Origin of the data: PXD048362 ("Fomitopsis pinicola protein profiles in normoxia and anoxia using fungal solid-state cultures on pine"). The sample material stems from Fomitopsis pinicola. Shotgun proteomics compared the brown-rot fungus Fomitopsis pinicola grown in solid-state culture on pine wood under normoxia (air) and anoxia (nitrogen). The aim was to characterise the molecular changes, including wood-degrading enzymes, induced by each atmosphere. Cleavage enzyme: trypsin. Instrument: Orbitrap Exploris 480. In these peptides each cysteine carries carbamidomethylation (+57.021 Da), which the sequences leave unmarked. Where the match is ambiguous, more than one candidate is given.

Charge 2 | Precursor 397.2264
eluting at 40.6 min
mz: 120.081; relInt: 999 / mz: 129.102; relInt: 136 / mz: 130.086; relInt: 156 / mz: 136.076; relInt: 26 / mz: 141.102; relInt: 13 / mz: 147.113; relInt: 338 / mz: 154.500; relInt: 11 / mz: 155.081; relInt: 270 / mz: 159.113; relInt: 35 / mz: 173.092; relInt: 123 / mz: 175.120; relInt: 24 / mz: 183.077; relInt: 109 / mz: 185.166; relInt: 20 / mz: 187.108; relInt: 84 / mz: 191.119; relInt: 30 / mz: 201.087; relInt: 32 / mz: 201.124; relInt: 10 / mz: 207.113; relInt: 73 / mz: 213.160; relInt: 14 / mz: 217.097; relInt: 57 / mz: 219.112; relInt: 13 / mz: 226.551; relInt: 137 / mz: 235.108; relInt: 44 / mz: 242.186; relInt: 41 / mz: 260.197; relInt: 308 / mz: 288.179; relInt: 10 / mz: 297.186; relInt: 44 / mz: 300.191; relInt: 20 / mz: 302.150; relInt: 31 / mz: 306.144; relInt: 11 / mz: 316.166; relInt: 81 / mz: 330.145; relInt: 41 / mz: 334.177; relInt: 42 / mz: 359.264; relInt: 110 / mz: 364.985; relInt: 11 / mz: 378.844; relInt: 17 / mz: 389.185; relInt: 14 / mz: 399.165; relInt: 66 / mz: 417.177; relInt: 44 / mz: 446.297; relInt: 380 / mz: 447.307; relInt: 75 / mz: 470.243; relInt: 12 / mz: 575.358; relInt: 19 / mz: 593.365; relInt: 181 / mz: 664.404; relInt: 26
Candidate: EAFSVLK
Match probability: 0.99
Elemental formula: C37H60N8O11; Calculated monoisotopic mass: 792.4382 Da; Share of listed intensity explained: 83%; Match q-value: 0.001; Protein: Acetohydroxy-acid reductoisomerase (DAEQUDRAFT_722461, A0A165T2U1); Position in protein: 213-219; Precursor neutral mass: 792.438 Da
Ions assigned:
120.081	imm(F)
446.297	y4
147.113	y1
260.197	y2
593.365	y5
130.086	y1-NH3
129.102	y1-H2O
173.092	a2
359.264	y3
183.077	b2-H2O
187.108	internal-SV
316.166	internal-FSV-H2O
207.113	internal-FS-CO
217.097	internal-FS-H2O
417.177	b4-H2O
235.108	internal-FS
297.186	y5²⁺
334.177	internal-FSV
330.145	b3-H2O
242.186	y2-H2O
159.113	internal-SV-CO
201.087	b2
191.119	internal-AF-CO
664.404	y6
300.191	internal-SVL
185.166	internal-VL-CO
575.358	y5-H2O
213.160	internal-VL
219.112	internal-AF
306.144	internal-AFS
288.179	y5-H2O²⁺